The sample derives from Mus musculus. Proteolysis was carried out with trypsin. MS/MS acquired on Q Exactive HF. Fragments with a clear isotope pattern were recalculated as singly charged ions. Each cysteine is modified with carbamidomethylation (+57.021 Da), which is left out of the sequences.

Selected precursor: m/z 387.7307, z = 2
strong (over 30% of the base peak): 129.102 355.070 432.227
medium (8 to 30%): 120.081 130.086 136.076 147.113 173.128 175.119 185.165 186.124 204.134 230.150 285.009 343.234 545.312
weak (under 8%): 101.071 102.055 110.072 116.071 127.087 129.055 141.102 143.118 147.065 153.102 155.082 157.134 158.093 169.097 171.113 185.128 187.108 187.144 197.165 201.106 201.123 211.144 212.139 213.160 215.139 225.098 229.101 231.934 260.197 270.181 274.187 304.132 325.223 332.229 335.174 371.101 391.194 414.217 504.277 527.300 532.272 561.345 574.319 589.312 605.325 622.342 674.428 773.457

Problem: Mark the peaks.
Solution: 147.113: y1 +K; 204.134: y2 +G; 335.174: y3 +M; 432.227: y4 +P; 545.312: y5 +I; 230.150: b2 +TK; 343.234: b3 +I; 129.102: y1-H2O; 130.086: y1-NH3; 186.124: y2-H2O; 187.108: y2-NH3; 414.217: y4-H2O; 212.139: b2-H2O; 325.223: b3-H2O

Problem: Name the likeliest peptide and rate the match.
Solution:
#1 TKIPMGK (prob. 98%)

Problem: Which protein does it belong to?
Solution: Lipoyl synthase, mitochondrial (Lias, Q99M04), residues 81 to 87.